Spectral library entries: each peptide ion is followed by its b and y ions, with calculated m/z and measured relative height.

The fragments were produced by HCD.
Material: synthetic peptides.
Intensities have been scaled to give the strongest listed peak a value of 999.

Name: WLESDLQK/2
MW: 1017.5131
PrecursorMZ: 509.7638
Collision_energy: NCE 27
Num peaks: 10
147.113 110 y1
275.171 100 y2
300.171 280 b2
388.255 120 y3
429.213 40 b3
503.282 50 y4
590.314 280 y5
631.272 10 b5
719.357 999 y6
832.441 410 y7

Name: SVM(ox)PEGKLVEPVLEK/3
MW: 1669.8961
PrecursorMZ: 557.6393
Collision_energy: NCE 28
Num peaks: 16
147.113 30 y1
187.108 180 b2
276.155 30 y2
293.184 40 y5(2+)
334.143 160 b3
389.239 30 y3
556.340 60 y10(2+)
585.361 150 y5
620.861 40 y11(2+)
669.387 999 y12(2+)
714.403 90 y6
742.905 589 y13(2+)
813.472 70 y7
858.439 20 b8
926.556 70 y8
1111.672 40 y10

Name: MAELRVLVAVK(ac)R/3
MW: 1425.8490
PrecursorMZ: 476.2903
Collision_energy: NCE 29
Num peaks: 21
175.119 30 y1
203.085 70 b2
258.169 10 y4(2+)
301.160 20 b5(2+)
332.127 10 b3
345.224 30 y2
350.694 20 b6(2+)
407.236 10 b7(2+)
444.293 70 y3
491.830 20 y8(2+)
515.330 170 y4
548.372 230 y9(2+)
601.313 20 b5
612.893 579 y10(2+)
614.398 100 y5
648.411 999 y11(2+)
700.381 60 b6
727.482 20 y6
813.465 60 b7
826.551 10 y7
912.534 10 b8

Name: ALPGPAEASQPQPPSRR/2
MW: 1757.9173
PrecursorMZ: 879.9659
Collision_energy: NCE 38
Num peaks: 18
175.119 250 y1
185.128 30 b2
515.305 30 y4
526.783 20 y9(2+)
562.302 150 y10(2+)
612.358 110 y5
662.342 20 y12(2+)
710.868 170 y13(2+)
739.379 120 y14(2+)
787.905 999 y15(2+)
837.469 110 y7
844.447 60 y16(2+)
965.528 20 y8
1052.560 40 y9
1123.597 60 y10
1420.729 20 y13
1477.751 30 y14
1574.803 30 y15

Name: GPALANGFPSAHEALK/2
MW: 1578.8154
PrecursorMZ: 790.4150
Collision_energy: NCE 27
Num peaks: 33
147.113 50 y1
155.081 90 b2
226.119 380 b3
260.197 40 y2
331.234 60 y3
339.203 150 b4
410.240 160 b5
460.277 60 y4
524.283 50 b6
581.304 30 b7
585.799 30 y11(2+)
597.336 90 y5
621.317 60 y12(2+)
625.302 20 b13(2+)
660.820 50 b14(2+)
668.373 40 y6
677.859 160 y13(2+)
713.378 30 y14(2+)
717.362 50 b15(2+)
728.373 90 b8
755.405 40 y7
761.904 50 y15(2+)
852.457 999 y8
999.526 160 y9
1056.547 420 y10
1120.553 30 b12
1170.590 559 y11
1241.627 589 y12
1249.596 50 b13
1320.633 40 b14
1354.711 70 y13
1425.749 60 y14
1433.717 30 b15

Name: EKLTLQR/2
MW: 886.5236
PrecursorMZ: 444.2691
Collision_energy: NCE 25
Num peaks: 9
175.119 120 y1
258.145 80 b2
303.178 160 y2
371.229 160 b3
379.748 190 y6(2+)
416.262 250 y3
472.277 20 b4
517.309 729 y4
630.393 999 y5